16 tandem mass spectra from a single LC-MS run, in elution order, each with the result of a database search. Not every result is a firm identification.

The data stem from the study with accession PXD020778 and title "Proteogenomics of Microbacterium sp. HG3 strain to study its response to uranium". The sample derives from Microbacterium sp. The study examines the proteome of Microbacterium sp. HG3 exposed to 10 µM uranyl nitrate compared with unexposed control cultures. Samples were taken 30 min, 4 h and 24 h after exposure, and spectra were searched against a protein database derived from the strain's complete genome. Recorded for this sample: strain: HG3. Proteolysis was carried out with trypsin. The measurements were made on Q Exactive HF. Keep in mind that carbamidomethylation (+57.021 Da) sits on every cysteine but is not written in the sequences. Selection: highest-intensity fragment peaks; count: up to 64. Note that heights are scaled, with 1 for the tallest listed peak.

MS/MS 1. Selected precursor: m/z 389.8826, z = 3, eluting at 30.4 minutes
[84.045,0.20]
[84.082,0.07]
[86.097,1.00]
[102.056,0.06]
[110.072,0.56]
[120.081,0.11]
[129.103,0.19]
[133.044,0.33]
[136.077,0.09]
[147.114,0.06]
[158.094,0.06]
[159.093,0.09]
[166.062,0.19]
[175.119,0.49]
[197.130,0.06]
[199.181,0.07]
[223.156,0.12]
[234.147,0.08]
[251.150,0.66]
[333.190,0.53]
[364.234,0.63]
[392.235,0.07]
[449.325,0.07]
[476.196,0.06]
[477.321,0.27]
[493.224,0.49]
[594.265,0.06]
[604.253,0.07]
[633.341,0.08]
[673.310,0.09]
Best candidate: LHLLPTCGTR (0.99)
Modifications: only the fixed ones | Chemical formula: C50H86N16O14S | Share of listed intensity explained: 78% | Bond coverage: 7 of 9 | Neutral mass: 1166.626 Da
Peak assignments:
* 86.097 = imm L/I
* 251.150 = b2
* 364.234 = b3
* 110.072 = imm H
* 333.190 = y3
* 175.119 = y1
* 493.224 = y4
* 133.044 = imm C(cam)
* 477.321 = b4
* 223.156 = a2
* 673.310 = y6-H2O
* 449.325 = a4
* 594.265 = y5
* 476.196 = y4-NH3
* 158.094 = y1-NH3

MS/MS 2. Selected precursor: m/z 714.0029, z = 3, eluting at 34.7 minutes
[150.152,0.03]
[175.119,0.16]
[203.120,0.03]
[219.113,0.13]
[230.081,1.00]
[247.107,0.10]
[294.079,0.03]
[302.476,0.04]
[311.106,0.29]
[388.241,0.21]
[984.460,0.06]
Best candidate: YM[Oxidation]TQGIDVSQPVCAADGRR (0.60)
Neutral mass: 2138.987 Da
Peak assignments:
* 311.106 = b2
* 388.241 = y3
* 175.119 = y1
* 247.107 = b2-CH4SO
* 984.460 = y9-NH3

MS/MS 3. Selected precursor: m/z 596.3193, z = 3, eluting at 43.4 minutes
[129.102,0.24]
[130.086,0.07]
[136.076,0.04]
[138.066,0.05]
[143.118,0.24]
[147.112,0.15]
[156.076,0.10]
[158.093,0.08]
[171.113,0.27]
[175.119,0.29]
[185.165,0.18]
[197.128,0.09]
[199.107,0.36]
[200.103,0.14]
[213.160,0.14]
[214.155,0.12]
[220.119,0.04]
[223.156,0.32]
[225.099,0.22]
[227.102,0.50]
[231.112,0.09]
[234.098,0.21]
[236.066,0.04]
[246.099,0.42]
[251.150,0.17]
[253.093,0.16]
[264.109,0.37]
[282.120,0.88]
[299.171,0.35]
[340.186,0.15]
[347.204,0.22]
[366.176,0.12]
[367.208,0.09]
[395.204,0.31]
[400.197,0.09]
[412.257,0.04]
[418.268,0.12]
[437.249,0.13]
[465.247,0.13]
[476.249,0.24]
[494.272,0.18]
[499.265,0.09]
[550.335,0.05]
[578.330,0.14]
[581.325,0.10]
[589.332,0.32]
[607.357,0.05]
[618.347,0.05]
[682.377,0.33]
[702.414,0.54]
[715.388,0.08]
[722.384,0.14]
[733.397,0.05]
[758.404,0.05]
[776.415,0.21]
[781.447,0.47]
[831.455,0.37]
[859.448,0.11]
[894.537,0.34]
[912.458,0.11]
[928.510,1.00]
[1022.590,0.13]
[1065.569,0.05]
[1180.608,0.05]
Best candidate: GSHIVLDHPELLEATR (0.99)
Modifications: none | Chemical formula: C78H127N23O25 | Share of listed intensity explained: 44% | Bond coverage: 12 of 15 | Neutral mass: 1785.936 Da
Peak assignments:
* 928.510 = y8
* 282.120 = b3
* 702.414 = y6
* 831.455 = y7
* 264.109 = b3-H2O
* 589.332 = y5
* 395.204 = b4
* 175.119 = y1
* 476.249 = y4
* 347.204 = y3
* 494.272 = b5
* 340.186 = int PEL
* 722.384 = b7
* 465.247 = int VLDH
* 437.249 = int SHIV
* 366.176 = int LDH
* 859.448 = b8
* 367.208 = a4
* 158.093 = y1-NH3
* 607.357 = b6
* 1065.569 = y9

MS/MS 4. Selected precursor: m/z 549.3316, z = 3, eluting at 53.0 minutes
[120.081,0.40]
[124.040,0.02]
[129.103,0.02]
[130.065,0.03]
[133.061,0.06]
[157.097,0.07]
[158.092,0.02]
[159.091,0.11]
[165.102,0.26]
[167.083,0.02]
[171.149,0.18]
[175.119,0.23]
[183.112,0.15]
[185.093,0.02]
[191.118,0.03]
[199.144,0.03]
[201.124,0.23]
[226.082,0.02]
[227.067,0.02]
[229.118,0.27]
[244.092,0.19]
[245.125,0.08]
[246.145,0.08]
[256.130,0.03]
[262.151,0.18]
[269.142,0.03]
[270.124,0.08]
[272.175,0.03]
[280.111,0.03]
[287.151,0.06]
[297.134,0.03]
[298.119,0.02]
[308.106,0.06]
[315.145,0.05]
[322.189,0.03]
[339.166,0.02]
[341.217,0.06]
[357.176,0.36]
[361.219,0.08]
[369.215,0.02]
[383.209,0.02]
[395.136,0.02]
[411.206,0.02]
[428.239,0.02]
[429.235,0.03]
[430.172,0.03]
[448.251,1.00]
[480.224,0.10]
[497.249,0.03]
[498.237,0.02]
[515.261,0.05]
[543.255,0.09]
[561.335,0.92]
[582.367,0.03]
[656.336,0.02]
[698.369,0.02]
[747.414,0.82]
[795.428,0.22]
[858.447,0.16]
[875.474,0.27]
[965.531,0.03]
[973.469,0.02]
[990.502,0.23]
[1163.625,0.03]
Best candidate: no reliable match
Neutral mass: 1644.973 Da

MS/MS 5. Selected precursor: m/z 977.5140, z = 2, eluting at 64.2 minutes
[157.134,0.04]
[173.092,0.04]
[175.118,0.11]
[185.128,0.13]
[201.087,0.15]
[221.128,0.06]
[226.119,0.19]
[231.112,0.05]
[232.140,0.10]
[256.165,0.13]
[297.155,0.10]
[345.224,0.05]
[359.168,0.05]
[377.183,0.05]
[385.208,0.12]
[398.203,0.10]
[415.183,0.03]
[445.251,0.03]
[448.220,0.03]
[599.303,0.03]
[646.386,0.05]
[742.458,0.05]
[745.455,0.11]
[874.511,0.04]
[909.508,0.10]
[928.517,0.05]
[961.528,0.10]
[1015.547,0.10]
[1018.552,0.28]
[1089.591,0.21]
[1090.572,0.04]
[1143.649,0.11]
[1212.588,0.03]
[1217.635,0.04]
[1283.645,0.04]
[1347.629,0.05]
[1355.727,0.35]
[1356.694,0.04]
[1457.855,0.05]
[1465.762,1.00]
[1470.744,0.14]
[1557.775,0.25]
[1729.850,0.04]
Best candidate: ALAEVDPDKSADLLAQAAR (0.99)
Modifications: none | Chemical formula: C83H140N24O30 | Share of listed intensity explained: 29% | Bond coverage: 11 of 18 | Neutral mass: 1953.013 Da
Peak assignments:
* 1355.727 = y13
* 1470.744 = y14
* 185.128 = b2
* 256.165 = b3
* 385.208 = b4
* 175.118 = y1
* 1143.649 = y11
* 1015.547 = y10
* 742.458 = y7
* 928.517 = y9
* 157.134 = a2
* 445.251 = y4
* 599.303 = b6
* 415.183 = int AEVD

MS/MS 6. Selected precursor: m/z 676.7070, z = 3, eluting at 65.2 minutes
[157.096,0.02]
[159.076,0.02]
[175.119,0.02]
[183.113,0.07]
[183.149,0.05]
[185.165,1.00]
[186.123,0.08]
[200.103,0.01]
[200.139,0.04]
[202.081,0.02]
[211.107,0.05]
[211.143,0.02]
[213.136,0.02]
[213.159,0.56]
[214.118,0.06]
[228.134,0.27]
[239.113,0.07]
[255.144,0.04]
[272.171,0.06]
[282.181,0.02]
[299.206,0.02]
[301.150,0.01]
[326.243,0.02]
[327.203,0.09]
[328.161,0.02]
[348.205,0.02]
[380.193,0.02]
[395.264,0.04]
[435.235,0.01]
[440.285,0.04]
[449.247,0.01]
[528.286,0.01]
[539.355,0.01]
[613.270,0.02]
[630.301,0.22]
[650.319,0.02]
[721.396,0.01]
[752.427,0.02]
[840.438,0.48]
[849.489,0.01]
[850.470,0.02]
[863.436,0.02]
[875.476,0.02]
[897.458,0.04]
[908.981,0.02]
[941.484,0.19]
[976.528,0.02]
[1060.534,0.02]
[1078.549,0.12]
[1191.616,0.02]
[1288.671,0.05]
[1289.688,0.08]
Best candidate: LVLNVNSPIHTPLPCTPR (0.99)
Modifications: only the fixed ones | Chemical formula: C90H150N26O25S | Share of listed intensity explained: 86% | Bond coverage: 12 of 17 | Neutral mass: 2027.099 Da
Peak assignments:
* 185.165 = a2
* 213.159 = b2
* 840.438 = y7
* 228.134 = int LN
* 630.301 = y5
* 941.484 = y8
* 1078.549 = y9
* 327.203 = int VLN
* 186.123 = int NV-CO
* 239.113 = int HT
* 214.118 = int NV
* 272.171 = y2
* 1288.671 = y11
* 183.149 = int PI-CO
* 440.285 = b4
* 200.139 = int LN-CO
* 255.144 = y2-NH3
* 348.205 = int PIH
* 175.119 = y1
* 202.081 = int NS
* 1191.616 = y10
* 328.161 = int NVN
* 1060.534 = y9-H2O
* 326.243 = b3
* 211.143 = int PI
* 613.270 = y5-NH3
* 449.247 = int PIHT
* 435.235 = int SPIH
* 301.150 = int VNS
* 539.355 = b5

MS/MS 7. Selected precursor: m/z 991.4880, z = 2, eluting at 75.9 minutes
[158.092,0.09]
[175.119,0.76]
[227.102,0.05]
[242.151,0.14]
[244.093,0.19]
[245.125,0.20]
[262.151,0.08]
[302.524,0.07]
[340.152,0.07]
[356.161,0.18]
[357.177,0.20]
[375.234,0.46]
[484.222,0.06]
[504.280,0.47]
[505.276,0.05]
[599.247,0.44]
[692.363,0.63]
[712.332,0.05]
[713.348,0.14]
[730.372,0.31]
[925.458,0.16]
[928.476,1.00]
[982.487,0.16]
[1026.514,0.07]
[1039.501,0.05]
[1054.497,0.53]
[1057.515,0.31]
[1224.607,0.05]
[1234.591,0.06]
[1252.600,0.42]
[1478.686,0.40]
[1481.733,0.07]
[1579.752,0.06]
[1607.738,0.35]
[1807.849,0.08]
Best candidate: [Gln->pyro-Glu]-QMLQDLGREPTPEELSR (0.99)
Modifications: cyclisation to pyroglutamate on the N-terminus | Chemical formula: C83H136N24O30S | Share of listed intensity explained: 96% | Bond coverage: 11 of 16 | Neutral mass: 1980.961 Da
Peak assignments:
* 928.476 = y8
* 175.119 = y1
* 692.363 = y12^2
* 1054.497 = b9
* 504.280 = y4
* 375.234 = y3
* 599.247 = b5
* 1252.600 = b11
* 1478.686 = b13
* 1607.738 = b14
* 730.372 = y6
* 1057.515 = y9
* 245.125 = y2-NH3
* 357.177 = int LQD
* 244.093 = int QD
* 356.161 = b3
* 925.458 = b8
* 982.487 = parent-H2O^2
* 242.151 = int LQ
* 713.348 = y6-NH3
* 158.092 = y1-NH3
* 1807.849 = b16
* 262.151 = y2
* 1481.733 = y13-NH3
* 484.222 = b4
* 1234.591 = b11-H2O
* 1039.501 = y9-H2O
* 1224.607 = a11
* 712.332 = b6
* 227.102 = int EP

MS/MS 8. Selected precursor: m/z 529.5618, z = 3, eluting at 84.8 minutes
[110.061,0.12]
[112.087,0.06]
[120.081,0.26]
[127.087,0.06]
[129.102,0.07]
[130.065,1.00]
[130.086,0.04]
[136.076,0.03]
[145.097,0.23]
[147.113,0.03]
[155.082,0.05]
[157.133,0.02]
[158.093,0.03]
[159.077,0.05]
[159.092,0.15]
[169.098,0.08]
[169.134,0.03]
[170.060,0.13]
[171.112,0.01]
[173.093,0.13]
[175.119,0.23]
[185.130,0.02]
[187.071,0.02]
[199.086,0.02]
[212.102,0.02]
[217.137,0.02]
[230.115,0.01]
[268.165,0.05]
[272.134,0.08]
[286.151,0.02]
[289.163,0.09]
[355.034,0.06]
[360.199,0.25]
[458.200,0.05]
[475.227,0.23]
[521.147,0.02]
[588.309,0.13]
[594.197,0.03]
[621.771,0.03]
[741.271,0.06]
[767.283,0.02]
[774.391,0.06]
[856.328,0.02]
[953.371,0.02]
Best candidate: no peptide assigned
Neutral mass: 1585.664 Da

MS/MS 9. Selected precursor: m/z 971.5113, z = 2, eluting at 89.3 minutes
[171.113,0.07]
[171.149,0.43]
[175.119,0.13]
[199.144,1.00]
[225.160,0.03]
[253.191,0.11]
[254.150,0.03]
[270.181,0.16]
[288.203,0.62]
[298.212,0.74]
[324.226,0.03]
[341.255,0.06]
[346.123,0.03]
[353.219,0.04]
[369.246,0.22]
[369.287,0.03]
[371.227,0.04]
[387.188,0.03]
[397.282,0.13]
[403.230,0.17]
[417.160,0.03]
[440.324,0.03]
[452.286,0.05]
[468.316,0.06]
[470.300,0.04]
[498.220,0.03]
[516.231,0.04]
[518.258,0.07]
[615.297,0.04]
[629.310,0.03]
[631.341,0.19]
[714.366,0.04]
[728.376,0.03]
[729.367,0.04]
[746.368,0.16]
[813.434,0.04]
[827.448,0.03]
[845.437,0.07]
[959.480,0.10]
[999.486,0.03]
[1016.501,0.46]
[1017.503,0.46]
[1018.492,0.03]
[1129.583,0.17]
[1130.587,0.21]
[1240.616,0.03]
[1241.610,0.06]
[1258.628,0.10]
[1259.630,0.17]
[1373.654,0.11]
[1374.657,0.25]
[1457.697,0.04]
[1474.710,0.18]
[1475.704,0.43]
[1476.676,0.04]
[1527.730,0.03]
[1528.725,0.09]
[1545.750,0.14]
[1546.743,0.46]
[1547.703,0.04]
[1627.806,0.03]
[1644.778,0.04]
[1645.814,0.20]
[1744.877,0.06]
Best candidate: VVVVATDELGNVDLDDLR (0.99)
Modifications: none | Chemical formula: C83H140N22O31 | Share of listed intensity explained: 70% | Bond coverage: 16 of 17 | Neutral mass: 1941.008 Da
Peak assignments:
* 199.144 = b2
* 298.212 = b3
* 288.203 = y2
* 1017.503 = y9 13C
* 1016.501 = y9
* 171.149 = a2
* 1130.587 = y10 13C
* 631.341 = y5
* 1474.710 = y13
* 1129.583 = y10
* 403.230 = y3
* 270.181 = int VVA
* 746.368 = y6
* 1545.750 = y14
* 175.119 = y1
* 397.282 = b4
* 1373.654 = y12
* 1258.628 = y11
* 959.480 = y8
* 1528.725 = y14-NH3
* 171.113 = int VA
* 845.437 = y7
* 518.258 = y4
* 1241.610 = y11-NH3
* 468.316 = b5
* 371.227 = int VVAT
* 813.434 = b8
* 417.160 = int ATDE
* 387.188 = int VATD
* 369.287 = a4
* 1240.616 = y11-H2O
* 1527.730 = y14-H2O
* 346.123 = int TDE
* 440.324 = a5

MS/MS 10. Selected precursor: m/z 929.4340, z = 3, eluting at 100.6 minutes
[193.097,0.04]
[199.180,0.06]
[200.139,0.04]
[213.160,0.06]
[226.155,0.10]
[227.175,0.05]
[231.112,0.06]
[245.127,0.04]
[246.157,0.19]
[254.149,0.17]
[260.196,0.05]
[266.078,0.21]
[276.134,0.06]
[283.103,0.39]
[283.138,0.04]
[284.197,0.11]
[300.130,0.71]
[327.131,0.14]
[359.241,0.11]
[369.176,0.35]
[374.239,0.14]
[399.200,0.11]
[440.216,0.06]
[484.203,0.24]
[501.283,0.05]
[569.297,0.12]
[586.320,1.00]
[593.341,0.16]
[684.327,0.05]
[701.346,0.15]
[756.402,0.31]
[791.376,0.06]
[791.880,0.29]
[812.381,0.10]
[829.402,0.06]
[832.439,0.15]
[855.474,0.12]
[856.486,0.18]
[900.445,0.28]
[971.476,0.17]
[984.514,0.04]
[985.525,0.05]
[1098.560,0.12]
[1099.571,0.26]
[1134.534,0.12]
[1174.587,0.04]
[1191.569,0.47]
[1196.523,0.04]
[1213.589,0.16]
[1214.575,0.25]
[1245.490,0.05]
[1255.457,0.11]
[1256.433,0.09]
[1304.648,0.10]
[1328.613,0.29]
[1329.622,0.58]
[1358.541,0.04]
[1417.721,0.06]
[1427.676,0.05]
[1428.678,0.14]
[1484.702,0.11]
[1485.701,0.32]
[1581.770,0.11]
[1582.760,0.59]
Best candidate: not identified
Neutral mass: 2785.280 Da

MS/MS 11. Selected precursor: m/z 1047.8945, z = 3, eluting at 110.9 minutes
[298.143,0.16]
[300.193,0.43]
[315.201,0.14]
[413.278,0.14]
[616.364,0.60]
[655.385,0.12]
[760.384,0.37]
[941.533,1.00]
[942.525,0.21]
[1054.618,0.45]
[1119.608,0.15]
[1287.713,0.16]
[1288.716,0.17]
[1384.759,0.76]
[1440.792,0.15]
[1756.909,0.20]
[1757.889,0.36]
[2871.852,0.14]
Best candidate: no confident match
Neutral mass: 3140.662 Da

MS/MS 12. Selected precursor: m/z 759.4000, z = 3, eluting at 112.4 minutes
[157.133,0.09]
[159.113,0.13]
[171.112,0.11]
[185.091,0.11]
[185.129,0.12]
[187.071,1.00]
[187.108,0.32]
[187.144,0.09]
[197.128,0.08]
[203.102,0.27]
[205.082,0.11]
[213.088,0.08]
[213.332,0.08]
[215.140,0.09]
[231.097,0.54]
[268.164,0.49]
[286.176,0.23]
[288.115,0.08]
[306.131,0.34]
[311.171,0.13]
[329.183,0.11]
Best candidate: VSVAAGALDGLLDRDAYVALTEG (0.60)
Neutral mass: 2275.178 Da
Peak assignments:
* 187.071 = y2-H2O
* 231.097 = int TE
* 268.164 = b3-H2O
* 306.131 = y3
* 187.108 = b2
* 203.102 = int TE-CO
* 286.176 = b3
* 159.113 = a2
* 185.129 = int AL
* 205.082 = y2
* 329.183 = int SVAA
* 171.112 = int VA
* 187.144 = int LT-CO
* 215.140 = int LT
* 157.133 = int AL-CO
* 213.088 = int TE-H2O
* 197.128 = int LT-H2O
* 288.115 = y3-H2O

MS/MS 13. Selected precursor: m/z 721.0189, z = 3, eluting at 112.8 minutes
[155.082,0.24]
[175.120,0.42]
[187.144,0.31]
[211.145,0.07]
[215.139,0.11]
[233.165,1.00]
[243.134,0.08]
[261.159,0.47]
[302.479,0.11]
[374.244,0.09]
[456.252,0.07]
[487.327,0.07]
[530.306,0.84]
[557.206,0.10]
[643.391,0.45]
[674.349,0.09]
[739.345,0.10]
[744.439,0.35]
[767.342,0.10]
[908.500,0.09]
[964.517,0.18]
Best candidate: unknown
Neutral mass: 2160.035 Da

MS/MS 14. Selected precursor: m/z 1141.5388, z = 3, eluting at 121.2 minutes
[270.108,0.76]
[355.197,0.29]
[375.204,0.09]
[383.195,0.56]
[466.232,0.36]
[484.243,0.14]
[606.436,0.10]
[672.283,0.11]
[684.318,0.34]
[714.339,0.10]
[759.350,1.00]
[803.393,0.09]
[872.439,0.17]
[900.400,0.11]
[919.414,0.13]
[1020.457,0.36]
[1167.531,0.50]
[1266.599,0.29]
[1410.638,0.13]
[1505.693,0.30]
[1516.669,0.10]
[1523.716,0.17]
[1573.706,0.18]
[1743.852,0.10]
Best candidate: no peptide assigned
Neutral mass: 3421.595 Da

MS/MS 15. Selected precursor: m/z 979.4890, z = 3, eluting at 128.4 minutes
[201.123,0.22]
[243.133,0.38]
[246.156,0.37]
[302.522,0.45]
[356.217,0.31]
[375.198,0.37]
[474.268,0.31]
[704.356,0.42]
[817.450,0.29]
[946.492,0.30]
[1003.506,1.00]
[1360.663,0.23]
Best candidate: IELAASSLDAQFESLEDLGELTEVEAR selected as M+1 (0.90)
Modifications: none | Chemical formula: C126H203N31O49 | Share of listed intensity explained: 90% | Bond coverage: 10 of 26 | Neutral mass: 2935.445 Da (M+1 peak)
Peak assignments:
* 1003.506 = y9
* 704.356 = y6
* 243.133 = b2
* 246.156 = y2
* 375.198 = y3
* 356.217 = b3
* 474.268 = y4
* 946.492 = y8
* 817.450 = y7
* 1360.663 = y12
* 201.123 = int SL

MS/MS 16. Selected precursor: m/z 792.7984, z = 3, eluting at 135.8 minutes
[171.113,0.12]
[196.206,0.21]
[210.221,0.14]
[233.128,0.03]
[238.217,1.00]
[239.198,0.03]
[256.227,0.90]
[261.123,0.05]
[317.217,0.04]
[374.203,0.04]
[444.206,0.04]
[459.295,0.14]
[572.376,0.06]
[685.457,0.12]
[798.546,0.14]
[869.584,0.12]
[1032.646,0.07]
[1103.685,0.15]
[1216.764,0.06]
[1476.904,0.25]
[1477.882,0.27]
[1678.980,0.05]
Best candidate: unknown
Neutral mass: 2375.373 Da